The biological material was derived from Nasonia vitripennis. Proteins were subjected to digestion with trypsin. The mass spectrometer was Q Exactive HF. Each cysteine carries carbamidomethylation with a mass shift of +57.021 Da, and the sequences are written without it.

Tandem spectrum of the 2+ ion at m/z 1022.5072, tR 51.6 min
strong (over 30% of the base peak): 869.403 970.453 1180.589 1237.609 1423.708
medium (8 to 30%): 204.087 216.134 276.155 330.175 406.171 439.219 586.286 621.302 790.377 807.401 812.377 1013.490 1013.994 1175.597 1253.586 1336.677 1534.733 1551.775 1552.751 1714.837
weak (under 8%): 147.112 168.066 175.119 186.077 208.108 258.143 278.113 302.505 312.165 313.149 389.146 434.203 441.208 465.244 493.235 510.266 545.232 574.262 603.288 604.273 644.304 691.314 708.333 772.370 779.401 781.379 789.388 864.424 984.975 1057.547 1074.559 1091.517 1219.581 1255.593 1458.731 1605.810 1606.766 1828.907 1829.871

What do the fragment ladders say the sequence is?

Converting the precursor at m/z 1022.5072 (2+) to neutral mass gives 2043.000 Da.

The y series is read from the C-terminus and starts from water plus a proton (19.018):
y1 147.112: +128.094 = K
y2 276.155: +129.043 = E
y3 439.219: +163.064 = Y
y4 586.286: +147.067 = F
y6 812.377: +226.091 = a mass that would fit E + P
y7 869.403: +57.026 = G
y8 970.453: +101.050 = T
y10 1180.589: +210.136 = a mass that would fit L/I + P
y11 1237.609: +57.020 = G
y12 1336.677: +99.068 = V
y13 1423.708: +87.031 = S
y14 1551.775: +128.067 = Q
y15 1714.837: +163.062 = Y
From the last y ion to the whole peptide (MH+): 329.17 = a gap of unknown composition

b series | from N-terminus | start H+ (1.007):
b2 216.134: +215.127 = a mass that would fit K + S
b3 330.175: +114.041 = N
b4 493.235: +163.060 = Y
b5 621.302: +128.067 = Q
b6 708.333: +87.031 = S
b7 807.401: +99.068 = V
b8 864.424: +57.023 = G
b10 1074.559: +210.135 = a mass that would fit L/I + P
b11 1175.597: +101.038 = T
b? 1458.731: +283.134 = a mass that would fit P + W
b? 1605.810: +147.079 = F
Step from the final b ion to the whole peptide (MH+ - H2O): 420.19 = a gap of unknown composition

The steps fix (215.127 Da)NYQSVG(210.135 Da)TG(226.091 Da)FYEK, where a mass stands for residues that they leave open.

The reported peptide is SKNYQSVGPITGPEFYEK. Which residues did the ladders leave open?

- SK: calculated 215.127, observed 215.127
- PI: calculated 210.137, observed 210.135
- PE: calculated 226.095, observed 226.091
The peptide's calculated mass is 2042.995 Da.

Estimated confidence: 99%
Fragment ions:
147.112: y1
216.134: b2
258.143: y2-H2O
276.155: y2
278.113: int(NY)
312.165: b3-H2O
313.149: b3-NH3
330.175: b3
406.171: int(NYQ)
439.219: y3
465.244: a4
493.235: b4
586.286: y4
603.288: b5-H2O
604.273: b5-NH3
621.302: b5
691.314: b6-NH3
708.333: b6
779.401: a7
789.388: b7-H2O
790.377: b7-NH3
807.401: b7
812.377: y6
864.424: b8
869.403: y7
970.453: y8
1013.490: p-H2O++
1013.994: p-NH3++
1057.547: b10-NH3
1074.559: b10
1175.597: b11
1180.589: y10
1237.609: y11
1336.677: y12
1423.708: y13
1458.731: b14
1534.733: y14-NH3
1551.775: y14
1605.810: b15
1714.837: y15